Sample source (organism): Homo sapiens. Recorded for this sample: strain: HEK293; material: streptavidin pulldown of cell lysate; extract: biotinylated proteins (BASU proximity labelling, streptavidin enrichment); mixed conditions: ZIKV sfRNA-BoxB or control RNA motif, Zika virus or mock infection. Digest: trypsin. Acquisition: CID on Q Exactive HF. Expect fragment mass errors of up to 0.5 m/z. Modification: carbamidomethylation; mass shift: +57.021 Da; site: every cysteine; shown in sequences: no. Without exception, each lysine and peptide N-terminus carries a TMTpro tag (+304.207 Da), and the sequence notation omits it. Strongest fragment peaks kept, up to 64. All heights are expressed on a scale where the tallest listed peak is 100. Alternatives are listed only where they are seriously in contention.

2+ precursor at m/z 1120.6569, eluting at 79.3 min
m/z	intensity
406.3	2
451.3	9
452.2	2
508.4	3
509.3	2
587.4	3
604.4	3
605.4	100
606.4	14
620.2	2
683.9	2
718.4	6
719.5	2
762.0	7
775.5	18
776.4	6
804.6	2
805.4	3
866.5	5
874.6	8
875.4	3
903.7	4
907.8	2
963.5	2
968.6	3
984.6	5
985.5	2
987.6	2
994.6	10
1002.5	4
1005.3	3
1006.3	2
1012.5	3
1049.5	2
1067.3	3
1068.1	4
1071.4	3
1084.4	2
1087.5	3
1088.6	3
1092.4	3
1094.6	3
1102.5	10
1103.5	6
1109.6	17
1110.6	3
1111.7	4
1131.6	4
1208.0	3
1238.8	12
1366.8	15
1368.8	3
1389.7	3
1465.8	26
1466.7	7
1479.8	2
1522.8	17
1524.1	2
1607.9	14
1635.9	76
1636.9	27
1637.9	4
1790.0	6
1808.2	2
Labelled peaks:
451.3	y1
508.4	y2
605.4	y3
718.4	y4
775.5	y5
874.6	y6
1002.5	y7
1131.6	y8
866.5	b2
994.6	b3
1109.6	b4
1238.8	b5
1366.8	b6
1465.8	b7
1522.8	b8
1635.9	b9
587.4	y3-H2O
984.6	y7-H2O
406.3	a1
1607.9	a9
1111.7	prec-H2O²⁺
452.2	y1+i
606.4	y3+i
719.5	y4+i
776.4	y5+i
875.4	y6+i
1110.6	b4+i
1466.7	b7+i
1636.9	b9+i
ID: EKQDEQVGLPGK
Conf.: 0.99
Modifications: only the fixed ones | Error: -0.1 ppm | Intensity explained: 78% | Backbone bonds with an ion: 10 of 11 | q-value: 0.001 | Source protein: DNA topoisomerase 2-alpha (TOP2A, P11388) | Measured neutral mass: 2239.299 Da | Stretches of unproven order: E1-K2